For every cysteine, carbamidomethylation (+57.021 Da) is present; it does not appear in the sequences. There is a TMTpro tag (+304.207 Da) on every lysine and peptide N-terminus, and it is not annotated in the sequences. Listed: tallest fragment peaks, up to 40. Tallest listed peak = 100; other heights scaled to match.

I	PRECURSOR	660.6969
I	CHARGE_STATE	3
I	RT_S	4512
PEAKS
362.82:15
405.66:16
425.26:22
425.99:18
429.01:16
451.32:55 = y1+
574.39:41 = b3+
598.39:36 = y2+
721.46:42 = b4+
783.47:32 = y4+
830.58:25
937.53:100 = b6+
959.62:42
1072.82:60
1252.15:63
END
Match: LGVFSEMEANFK [confident, 99%]
PTMs: only the fixed ones; Calculated monoisotopic mass: 1979.0683 Da; Precursor mass error: +0.3 ppm; Matched intensity: 52%; Backbone bonds with an ion: 6 of 11; Species: Homo sapiens; Stretches of unproven order: L1-V3, S5-E6, M7-E8, A9-N10

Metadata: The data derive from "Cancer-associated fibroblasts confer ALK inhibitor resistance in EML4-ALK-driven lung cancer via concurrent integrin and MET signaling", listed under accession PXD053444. Sample organism: Homo sapiens. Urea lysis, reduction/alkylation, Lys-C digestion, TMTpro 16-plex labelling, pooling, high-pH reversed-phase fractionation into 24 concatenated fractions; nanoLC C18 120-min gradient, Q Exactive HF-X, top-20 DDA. Sample details: run type: fraction series; extract: whole proteome (no phospho-enrichment); tmt channels: vehicle (DMSO) or ALK inhibitor (AL1), monoculture or coculture with fibroblasts, 4 replicates each; fraction: 20.